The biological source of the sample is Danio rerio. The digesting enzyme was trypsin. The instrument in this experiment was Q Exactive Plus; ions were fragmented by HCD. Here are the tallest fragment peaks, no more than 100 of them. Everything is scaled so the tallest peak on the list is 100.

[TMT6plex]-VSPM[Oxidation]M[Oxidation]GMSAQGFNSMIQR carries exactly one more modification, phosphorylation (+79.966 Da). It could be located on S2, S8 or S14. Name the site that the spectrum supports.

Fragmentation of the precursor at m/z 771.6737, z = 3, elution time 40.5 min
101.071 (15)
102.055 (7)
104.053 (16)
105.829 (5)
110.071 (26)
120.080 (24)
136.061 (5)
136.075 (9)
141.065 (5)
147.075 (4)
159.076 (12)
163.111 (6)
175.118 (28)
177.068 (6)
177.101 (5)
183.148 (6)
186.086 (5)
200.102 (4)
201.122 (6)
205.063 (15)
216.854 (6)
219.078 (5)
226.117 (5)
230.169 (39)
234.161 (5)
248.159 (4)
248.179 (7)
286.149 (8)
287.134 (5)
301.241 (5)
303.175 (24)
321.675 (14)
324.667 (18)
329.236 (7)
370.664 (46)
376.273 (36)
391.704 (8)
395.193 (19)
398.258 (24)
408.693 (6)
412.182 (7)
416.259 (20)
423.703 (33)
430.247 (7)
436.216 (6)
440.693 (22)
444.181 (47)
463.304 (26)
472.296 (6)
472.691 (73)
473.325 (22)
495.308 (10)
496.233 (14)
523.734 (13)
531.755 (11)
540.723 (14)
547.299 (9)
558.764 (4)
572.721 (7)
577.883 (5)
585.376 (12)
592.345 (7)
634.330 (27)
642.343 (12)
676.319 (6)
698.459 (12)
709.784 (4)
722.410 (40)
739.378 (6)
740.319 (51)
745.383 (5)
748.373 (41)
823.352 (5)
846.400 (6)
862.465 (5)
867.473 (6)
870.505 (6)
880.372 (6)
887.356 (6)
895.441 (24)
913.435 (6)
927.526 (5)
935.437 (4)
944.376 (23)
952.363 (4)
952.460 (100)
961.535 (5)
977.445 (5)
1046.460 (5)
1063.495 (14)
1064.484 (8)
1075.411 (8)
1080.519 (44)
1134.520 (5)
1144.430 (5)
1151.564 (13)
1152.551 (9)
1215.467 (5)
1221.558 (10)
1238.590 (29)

The modification must be on S2, not on S8, to fit b4 at 740.319, b6 at 944.376 and y11 at 1238.590. The ions b4 at 740.319, y8 at 952.460 and y9 at 1080.519 fit S2 and not S14. So it is S2: [TMT6plex]-VS[Phospho]PM[Oxidation]M[Oxidation]GMSAQGFNSMIQR.

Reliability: almost certain, 99%
Peak assignments:
101.071 → imm. Q
104.053 → imm. M
120.080 → imm. F
141.065 → internal SA-18
159.076 → internal SA
175.118 → y1
177.068 → internal M[Oxidation]G-28
186.086 → internal QG
200.102 → internal AQ
205.063 → internal M[Oxidation]G
219.078 → internal MS
230.169 → intact tag
286.149 → y2-17
287.134 → internal SAQ
301.241 → a1
303.175 → y2
329.236 → b1
398.258 → b2-98
416.259 → y3
495.308 → b3-98
496.233 → b2
531.755 → y9-18^2+
547.299 → y4
634.330 → y5
642.343 → b4-98
676.319 → b4-64
740.319 → b4
748.373 → y6
823.352 → b5-64
846.400 → b6-98
880.372 → b6-64
887.356 → b5
895.441 → y7
935.437 → y8-17
944.376 → b6
952.460 → y8
977.445 → b7-98
1063.495 → y9-17
1075.411 → b7
1080.519 → y9
1134.520 → y10-17
1144.430 → b8-18
1151.564 → y10
1215.467 → b9-18
1221.558 → y11-17
1238.590 → y11